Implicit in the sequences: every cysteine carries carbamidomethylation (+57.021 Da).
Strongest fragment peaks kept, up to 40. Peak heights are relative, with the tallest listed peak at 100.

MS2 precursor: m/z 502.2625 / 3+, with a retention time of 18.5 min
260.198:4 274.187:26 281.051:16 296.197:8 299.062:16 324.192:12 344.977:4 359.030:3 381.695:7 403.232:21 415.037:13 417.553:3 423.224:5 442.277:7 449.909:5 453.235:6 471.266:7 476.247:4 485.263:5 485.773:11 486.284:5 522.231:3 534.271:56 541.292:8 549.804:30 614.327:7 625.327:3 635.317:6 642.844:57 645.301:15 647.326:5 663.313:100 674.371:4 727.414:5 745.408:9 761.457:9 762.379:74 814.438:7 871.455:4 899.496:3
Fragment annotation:
y4 476.247
y7 +PQL 814.438
y8++ +R 485.773
y9++ +Q 549.804
y10++ +W 642.844
y9-NH3++ 541.292
Candidates, best first: {"GYWQRPQLTAER": "90%"}
Mods: none
Mass error: +4.9 ppm
Backbone bonds with an ion: 5 of 11
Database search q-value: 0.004
Neutral mass: 1503.766 Da
Order not fixed by the main ion series: G1-Y2, P6-L8, T9-R12
Likely co-fragmented peptide: ELVEMEVR (2+, m/z 502.76): y2 274.187, y3 403.232, y4 534.271, y5 663.313, y6 762.379

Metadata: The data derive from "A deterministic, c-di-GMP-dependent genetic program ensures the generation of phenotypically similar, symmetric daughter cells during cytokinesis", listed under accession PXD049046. The biological material was derived from Myxococcus xanthus. Conditions of this sample: material: cells; treatment: biotin 100 µM and cephalexin 35 µg/ml; time: 4 h; medium: 1% CTT liquid medium; extract: streptavidin enrichment of biotinylated proteins, on-bead tryptic digest. Proteins were cut into peptides with trypsin. Acquired on Orbitrap Exploris 480 with HCD.